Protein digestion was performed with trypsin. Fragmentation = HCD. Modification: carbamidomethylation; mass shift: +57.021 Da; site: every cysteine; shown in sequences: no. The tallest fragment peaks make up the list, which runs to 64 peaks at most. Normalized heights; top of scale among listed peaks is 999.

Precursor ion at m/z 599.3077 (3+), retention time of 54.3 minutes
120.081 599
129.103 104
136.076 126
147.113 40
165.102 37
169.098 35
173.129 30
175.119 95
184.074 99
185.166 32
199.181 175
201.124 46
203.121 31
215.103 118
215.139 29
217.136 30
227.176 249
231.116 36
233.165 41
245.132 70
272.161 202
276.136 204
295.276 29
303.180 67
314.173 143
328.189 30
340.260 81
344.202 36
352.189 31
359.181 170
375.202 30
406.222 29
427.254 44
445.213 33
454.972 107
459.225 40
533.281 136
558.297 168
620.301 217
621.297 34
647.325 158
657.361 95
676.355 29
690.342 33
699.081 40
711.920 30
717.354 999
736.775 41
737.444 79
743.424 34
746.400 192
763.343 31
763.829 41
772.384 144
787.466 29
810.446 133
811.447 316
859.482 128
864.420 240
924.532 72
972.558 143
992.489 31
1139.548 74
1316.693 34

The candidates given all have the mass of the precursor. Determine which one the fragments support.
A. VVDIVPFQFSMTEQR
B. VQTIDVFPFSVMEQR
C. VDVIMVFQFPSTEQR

Best fit: C

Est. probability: 99%
Peak identities:
120.08	imm(F)
175.12	y1
203.12	int(MV-CO)
215.10	b2
217.14	int(IM-CO)
231.12	int(MV)
245.13	int(IM)
276.14	int(FQ)
303.18	y2
314.17	b3
328.19	int(DVI)
344.20	int(VIM)
359.18	y6^2
375.20	int(VFQ)
427.25	b4
459.23	int(DVIM)
558.30	b5
620.30	y5
657.36	b6
717.35	y6
864.42	y7
992.49	y8
1139.55	y9